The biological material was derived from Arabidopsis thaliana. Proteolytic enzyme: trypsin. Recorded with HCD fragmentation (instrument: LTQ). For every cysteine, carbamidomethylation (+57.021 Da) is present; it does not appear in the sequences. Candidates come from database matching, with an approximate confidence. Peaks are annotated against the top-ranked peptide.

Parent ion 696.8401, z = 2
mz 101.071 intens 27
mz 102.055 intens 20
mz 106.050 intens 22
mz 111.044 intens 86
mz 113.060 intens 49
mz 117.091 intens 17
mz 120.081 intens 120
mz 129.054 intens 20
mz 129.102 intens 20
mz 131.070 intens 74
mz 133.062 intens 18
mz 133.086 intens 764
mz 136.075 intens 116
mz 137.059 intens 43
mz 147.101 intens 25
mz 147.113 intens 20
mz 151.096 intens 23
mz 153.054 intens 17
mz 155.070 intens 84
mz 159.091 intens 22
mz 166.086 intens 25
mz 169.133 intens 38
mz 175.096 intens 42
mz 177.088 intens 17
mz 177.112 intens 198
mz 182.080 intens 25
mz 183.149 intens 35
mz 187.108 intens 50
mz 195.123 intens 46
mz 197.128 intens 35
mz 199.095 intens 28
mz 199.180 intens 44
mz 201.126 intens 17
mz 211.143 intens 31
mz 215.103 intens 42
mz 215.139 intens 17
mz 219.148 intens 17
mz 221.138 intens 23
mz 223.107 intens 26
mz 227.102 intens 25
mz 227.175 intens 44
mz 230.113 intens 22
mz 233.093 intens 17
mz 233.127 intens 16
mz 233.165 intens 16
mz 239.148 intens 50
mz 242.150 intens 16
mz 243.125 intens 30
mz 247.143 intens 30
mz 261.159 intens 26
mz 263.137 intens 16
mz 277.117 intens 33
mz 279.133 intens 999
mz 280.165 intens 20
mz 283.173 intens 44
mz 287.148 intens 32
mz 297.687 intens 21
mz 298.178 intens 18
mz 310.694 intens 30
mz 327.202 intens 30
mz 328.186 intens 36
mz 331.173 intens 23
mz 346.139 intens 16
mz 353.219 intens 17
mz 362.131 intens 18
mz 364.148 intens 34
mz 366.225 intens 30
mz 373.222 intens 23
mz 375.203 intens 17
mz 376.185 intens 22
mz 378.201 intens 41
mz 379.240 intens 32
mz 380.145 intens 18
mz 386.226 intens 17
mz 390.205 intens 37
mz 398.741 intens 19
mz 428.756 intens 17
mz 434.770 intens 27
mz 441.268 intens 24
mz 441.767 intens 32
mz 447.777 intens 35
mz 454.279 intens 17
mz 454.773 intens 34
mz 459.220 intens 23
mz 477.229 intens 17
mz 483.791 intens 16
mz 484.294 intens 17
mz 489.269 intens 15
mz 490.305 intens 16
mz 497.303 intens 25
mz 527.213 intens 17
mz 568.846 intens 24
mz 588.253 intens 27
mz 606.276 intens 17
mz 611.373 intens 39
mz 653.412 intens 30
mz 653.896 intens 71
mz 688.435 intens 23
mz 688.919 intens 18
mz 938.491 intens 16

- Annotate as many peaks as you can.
  102.06,imm(E)
120.08,imm(F)
136.08,imm(Y)
182.08,y(1)
223.11,a(2)
233.09,b(2)-18
279.13,y(2)
346.14,int(SEF-18)
362.13,b(3)-18
364.15,int(SEF)
376.19,int(EFV)
378.20,y(3)
380.15,b(3)
489.27,int(LEFV)
527.21,b(4)

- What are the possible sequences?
  * YSEFLEFVVPY	0.98

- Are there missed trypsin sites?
  No, none.

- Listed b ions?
  b3 and b4.

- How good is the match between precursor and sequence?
  Theoretical m/z 696.8397; mass error +0.5 ppm.

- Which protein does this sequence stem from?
  Quinone oxidoreductase-like protein (At5g16960, Q9LFK5), residues 294 to 304 (not unique: other genes encoding it, 3).